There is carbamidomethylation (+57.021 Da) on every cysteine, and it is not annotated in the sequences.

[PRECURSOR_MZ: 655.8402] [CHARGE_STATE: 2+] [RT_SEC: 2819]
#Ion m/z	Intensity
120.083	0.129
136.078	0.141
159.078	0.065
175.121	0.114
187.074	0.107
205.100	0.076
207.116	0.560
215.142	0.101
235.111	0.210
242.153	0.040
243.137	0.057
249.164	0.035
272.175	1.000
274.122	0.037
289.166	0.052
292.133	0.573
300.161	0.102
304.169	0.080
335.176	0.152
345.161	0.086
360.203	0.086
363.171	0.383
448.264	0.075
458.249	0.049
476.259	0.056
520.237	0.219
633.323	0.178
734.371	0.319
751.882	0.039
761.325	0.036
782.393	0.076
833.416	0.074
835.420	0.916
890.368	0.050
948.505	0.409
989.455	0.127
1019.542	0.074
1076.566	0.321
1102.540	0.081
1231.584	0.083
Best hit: SFGAITTLCAGGR
Probability: 0.99
Other possibilities: n/a
Modifications: only the fixed ones
Elemental formula: C55H91N17O18S
Share of listed intensity explained: 71%
Backbone bonds with an ion: 10 of 12
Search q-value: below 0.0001
Protein match: Histidine--tRNA ligase (hisS, A0AAW8RCM8)
Location: 277-289
Organism: Carnobacterium divergens
Stretches of unproven order: S1-F2
Fragment annotation:
imm. F 120.083
y1 175.121
int(FG) 205.100
a2 207.116
int(IT) 215.142
b2 235.111
int(GAI) 242.153
b3-18 274.122
y3 289.166
b3 292.133
a4 335.176
b4-18 345.161
y4 360.203
b4 363.171
a5 448.264
b5-18 458.249
b5 476.259
y5 520.237
y6 633.323
y7 734.371
y8 835.420
y9 948.505
y10 1019.542
y11 1076.566

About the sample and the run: Sample conditions: material: bacterial cells; medium: meat simulation medium; time: exponential growth phase. Protein cleavage by trypsin. Setup: Q Exactive HF-X, HCD.